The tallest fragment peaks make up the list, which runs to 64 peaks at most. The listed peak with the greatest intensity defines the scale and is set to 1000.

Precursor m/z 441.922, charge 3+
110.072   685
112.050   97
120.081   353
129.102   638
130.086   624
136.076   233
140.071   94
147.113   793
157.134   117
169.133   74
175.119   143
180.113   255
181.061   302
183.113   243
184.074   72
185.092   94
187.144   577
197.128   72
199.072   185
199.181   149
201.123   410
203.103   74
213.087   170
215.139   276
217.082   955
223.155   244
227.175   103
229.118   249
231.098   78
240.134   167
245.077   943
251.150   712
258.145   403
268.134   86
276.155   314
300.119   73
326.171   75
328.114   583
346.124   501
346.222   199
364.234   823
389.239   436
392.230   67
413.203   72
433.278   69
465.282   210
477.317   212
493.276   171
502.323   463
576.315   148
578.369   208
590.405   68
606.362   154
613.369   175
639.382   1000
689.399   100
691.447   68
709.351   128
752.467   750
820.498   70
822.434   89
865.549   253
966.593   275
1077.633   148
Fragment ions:
147.113 → y1
276.155 → y2
389.239 → y3
502.323 → y4
639.382 → y5
752.467 → y6
865.549 → y7
433.278 → y7^2+
966.593 → y8
229.118 → b2
822.434 → b7
129.102 → y1-18
130.086 → y1-17
258.145 → y2-18
1077.633 → y9-18
201.123 → a2
328.114 → int DET-18
346.124 → int DET
364.234 → int LLH
465.282 → int TLLH
477.317 → int LLHL
493.276 → int HLLE
110.072 → H immonium
Putative peptide: IDETLLHLLEK (near certain, 99%)
Mods: none
Elemental formula: C60H102N14O19
Monoisotopic mass: 1322.7446 Da
Intensity explained: 54%
From protein: SFRICE_002479 (LOC118274895, A0A2H1X4M8)
Organism: Spodoptera frugiperda
Order not shown by the fragments: I1-D2

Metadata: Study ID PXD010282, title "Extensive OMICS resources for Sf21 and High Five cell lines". Species listed for the study: Spodoptera frugiperda and Trichoplusia ni. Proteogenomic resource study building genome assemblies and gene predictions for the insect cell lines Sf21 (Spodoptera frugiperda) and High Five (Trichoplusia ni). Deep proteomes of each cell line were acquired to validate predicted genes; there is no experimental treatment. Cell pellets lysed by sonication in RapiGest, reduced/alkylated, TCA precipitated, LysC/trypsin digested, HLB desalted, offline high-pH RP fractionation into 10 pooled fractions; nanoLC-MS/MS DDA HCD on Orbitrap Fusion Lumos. The sample: strain: Sf21; material: cells; extract: tryptic peptides, high pH reversed-phase prefractionated; method: MaxQuant Andromeda peak list, HCD FTMS. The digest was prepared with trypsin. These are deconvoluted peaks, so an ion of higher charge, the precursor included, can appear at its 1+ m/z.